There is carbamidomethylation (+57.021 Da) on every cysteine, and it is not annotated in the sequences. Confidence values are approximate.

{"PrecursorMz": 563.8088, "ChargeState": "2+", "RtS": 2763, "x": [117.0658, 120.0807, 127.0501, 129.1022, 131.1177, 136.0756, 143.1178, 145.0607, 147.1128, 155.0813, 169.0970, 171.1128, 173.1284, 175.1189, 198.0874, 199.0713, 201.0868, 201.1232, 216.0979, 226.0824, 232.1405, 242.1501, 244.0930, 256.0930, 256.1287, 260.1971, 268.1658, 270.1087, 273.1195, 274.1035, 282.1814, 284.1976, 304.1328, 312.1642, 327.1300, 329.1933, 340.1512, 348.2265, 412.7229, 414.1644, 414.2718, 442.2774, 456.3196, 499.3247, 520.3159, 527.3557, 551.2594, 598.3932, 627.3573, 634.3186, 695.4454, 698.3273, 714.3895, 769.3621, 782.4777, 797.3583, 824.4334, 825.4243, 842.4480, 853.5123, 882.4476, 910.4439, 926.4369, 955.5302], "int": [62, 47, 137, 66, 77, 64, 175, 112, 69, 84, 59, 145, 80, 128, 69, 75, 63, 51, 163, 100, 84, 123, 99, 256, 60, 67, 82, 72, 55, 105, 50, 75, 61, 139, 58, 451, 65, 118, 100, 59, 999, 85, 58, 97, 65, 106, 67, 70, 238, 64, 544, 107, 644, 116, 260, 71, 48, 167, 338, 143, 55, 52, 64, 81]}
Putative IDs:
#1 GSEASPALPGLK - confident
PTMs: none; Chemical formula: C49H83N13O17; Theoretical neutral mass: 1125.6030 Da; Mass error: +0.1 ppm; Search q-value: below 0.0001; Observed mass: 1125.603 Da
Ions assigned: 414.2718 y4, 695.4454 y7, 782.4777 y8, 256.0930 b3-18, 853.5123 y9, 127.0501 b2-18, 348.2265 y7^2+, 145.0607 b2, 527.3557 y5, 274.1035 b3, 268.1658 int LPG, 598.3932 y6, 147.1128 y1, 260.1971 y2, 129.1022 y1-18, 117.0658 a2, 256.1287 int ASP, 414.1644 b5-18, 327.1300 b4-18, 282.1814 int PAL

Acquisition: The sample material stems from Homo sapiens. Sample details: strain: OSU-CLL; material: cells; treatment: alkyne-tagged analog 19; time: 2 h; extract: click-chemistry biotin azide streptavidin pull-down, tryptic digest. Proteolysis: trypsin. Fragmentation by HCD; spectra measured on Orbitrap Fusion Lumos.